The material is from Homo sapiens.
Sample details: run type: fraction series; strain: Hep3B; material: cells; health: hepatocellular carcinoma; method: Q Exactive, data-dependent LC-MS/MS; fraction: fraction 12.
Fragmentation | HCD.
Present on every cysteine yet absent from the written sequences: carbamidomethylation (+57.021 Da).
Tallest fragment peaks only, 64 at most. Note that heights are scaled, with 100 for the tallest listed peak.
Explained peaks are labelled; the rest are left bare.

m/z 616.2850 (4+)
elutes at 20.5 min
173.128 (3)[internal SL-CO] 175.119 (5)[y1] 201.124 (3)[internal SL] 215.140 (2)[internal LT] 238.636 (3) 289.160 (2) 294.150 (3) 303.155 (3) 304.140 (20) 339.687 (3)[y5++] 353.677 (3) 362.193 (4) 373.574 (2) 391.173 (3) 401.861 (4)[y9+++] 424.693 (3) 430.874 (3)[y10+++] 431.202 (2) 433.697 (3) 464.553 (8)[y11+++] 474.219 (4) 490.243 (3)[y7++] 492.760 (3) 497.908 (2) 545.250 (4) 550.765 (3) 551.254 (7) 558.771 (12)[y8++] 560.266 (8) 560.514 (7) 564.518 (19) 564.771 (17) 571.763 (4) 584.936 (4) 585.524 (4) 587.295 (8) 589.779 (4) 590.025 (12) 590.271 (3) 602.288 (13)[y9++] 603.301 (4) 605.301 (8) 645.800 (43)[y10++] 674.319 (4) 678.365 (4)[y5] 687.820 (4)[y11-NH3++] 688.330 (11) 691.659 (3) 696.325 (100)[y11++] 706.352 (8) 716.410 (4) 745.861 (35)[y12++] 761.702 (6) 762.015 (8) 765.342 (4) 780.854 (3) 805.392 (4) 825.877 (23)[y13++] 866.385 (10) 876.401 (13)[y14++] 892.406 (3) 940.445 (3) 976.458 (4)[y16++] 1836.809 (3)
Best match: [Acetyl]-M[Oxidation]SPHSLTCVTSSHWDRPYSR 0.90
Modified residues: acetylation on the N-terminus and oxidation on M1
Formula: C104H156N32O34S2
Calculated mass: 2461.0903 Da
Error: +8.3 ppm
Intensity explained: 54%
Source protein: Glycine dehydrogenase (decarboxylating), mitochondrial (GLDC, P23378)
Protein's organism: Homo sapiens
Residues whose order the peaks leave open: M1-H4, S5-L6, W14-D15, R16-S19